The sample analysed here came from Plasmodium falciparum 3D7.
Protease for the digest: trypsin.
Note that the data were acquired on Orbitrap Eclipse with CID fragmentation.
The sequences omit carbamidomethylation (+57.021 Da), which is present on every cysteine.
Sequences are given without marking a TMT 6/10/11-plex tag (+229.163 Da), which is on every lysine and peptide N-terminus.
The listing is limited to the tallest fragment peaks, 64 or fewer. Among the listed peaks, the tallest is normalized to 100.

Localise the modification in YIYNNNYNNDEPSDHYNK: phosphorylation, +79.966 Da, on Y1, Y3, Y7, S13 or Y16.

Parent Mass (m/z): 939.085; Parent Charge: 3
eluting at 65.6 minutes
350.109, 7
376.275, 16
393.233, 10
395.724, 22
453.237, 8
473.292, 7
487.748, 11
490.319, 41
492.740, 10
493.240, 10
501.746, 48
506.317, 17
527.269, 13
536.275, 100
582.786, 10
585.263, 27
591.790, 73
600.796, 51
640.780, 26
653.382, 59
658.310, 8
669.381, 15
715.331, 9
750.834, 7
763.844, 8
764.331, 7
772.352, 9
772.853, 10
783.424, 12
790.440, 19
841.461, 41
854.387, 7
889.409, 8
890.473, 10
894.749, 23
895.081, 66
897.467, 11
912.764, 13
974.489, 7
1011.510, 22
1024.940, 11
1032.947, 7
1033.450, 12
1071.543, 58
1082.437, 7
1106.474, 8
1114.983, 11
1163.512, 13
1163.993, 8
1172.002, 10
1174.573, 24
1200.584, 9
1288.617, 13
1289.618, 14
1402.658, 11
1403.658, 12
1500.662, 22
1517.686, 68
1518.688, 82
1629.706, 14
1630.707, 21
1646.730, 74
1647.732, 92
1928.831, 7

The modification is on S13: YIYNNNYNNDEPS[Phospho]DHYNK. The signal assigned to y4^2+ at 395.724, y3 at 653.382 and y4 at 790.440 is compatible with S13 and not with Y16. S13 fits y7^2+ at 585.263, b10 at 1517.686 and b11 at 1646.730; the alternative, Y7, fails to. The ions y7^2+ at 585.263, b10 at 1517.686 and b11 at 1646.730 fit S13 and not Y3.

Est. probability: 0.99
Explained peaks: y1 at 376.28 | y2 at 490.32 | y3 at 653.38 | y4 at 790.44 | y4^2+ at 395.72 | y5^2+ at 453.24 | y7^2+ at 585.26 | b1 at 393.23 | b2 at 506.32 | b3 at 669.38 | b4 at 783.42 | b5 at 897.47 | b6 at 1011.51 | b7 at 1174.57 | b8 at 1288.62 | b9 at 1402.66 | b10 at 1517.69 | b11 at 1646.73 | y2-NH3 at 473.29 | y6-H3PO4 at 974.49 | y6-H3PO4^2+ at 487.75 | y7-H3PO4 at 1071.54 | y7-H3PO4^2+ at 536.28 | y8-H3PO4 at 1200.58 | y8-H3PO4^2+ at 600.80 | y8-H2O^2+ at 640.78 | y9-H3PO4^2+ at 658.31 | y10-H3PO4^2+ at 715.33 | y11-H3PO4^2+ at 772.35 | y15-H3PO4^2+ at 1024.94 | y16-H3PO4^2+ at 1106.47 | b10-NH3 at 1500.66 | b11-NH3 at 1629.71 | b15-H3PO4^2+ at 1032.95 | y11-H3PO4^2+ M+1 at 772.85 | b15-H3PO4^2+ M+1 at 1033.45 | b8 M+1 at 1289.62 | b9 M+1 at 1403.66 | b10 M+1 at 1518.69 | b11-NH3 M+1 at 1630.71 | b11 M+1 at 1647.73